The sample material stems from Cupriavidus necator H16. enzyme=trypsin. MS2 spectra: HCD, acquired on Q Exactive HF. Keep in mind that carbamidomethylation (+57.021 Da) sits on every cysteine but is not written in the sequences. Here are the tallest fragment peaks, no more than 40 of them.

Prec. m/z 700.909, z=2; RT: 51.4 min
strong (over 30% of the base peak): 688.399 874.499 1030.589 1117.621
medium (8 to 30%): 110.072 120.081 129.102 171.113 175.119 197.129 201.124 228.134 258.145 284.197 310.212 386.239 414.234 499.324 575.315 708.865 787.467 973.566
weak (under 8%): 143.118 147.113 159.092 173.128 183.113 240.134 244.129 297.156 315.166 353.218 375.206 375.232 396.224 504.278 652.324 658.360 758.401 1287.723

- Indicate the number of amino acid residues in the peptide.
  14 residues.

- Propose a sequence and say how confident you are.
  LGLSGVSVIAETVR
Confidence: very strong

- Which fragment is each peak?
  175.12 y1, 375.23 y3, 504.28 y4, 575.32 y5, 688.40 y6, 787.47 y7, 874.50 y8, 973.57 y9, 1030.59 y10, 1117.62 y11, 1287.72 y13, 171.11 b2, 284.20 b3, 353.22 b4-H2O, 143.12 a2, 173.13 int(LS-CO), 183.11 int(LS-H2O), 201.12 int(LS), 240.13 int(GLS-H2O), 244.13 int(SGV), 258.15 int(GLS), 315.17 int(GLSG)

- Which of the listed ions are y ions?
  y1, y3, y4, y5, y6, y7, y8, y9, y10, y11 and y13.

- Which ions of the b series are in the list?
  b2 and b3.

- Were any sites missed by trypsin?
  None were missed.